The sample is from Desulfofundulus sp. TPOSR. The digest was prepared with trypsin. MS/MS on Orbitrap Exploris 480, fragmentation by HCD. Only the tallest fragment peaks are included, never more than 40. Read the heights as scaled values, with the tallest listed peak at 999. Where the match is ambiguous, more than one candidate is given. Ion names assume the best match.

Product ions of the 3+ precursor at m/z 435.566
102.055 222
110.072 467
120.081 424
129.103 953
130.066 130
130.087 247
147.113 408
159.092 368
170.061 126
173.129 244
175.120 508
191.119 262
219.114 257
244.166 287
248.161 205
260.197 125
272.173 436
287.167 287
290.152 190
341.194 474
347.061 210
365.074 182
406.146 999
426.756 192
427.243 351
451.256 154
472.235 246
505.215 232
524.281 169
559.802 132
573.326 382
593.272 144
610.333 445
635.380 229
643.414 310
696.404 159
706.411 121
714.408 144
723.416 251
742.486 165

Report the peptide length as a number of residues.
Number of residues: 11.

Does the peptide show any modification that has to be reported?
No modification to report.

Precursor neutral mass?
The value is 1303.676 Da, the product of (m/z − 1.00728) and 3.

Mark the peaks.
147.113: y1 +K | 248.161: y2 +T | 573.326: y5 +PVE | 287.167: y5(2+) | 524.281: y9(2+) | 559.802: y10(2+) +A | 129.103: y1-18 | 130.087: y1-17 | 102.055: immonium E | 110.072: immonium H | 159.092: immonium W

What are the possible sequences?
WAHSLHPVETK
Certainty: secure

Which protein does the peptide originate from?
CRISPR-associated protein, Csh2 family (SAMN02745219_03416, A0A1M6MEL9, Desulfofundulus thermosubterraneus), residues 139 to 149.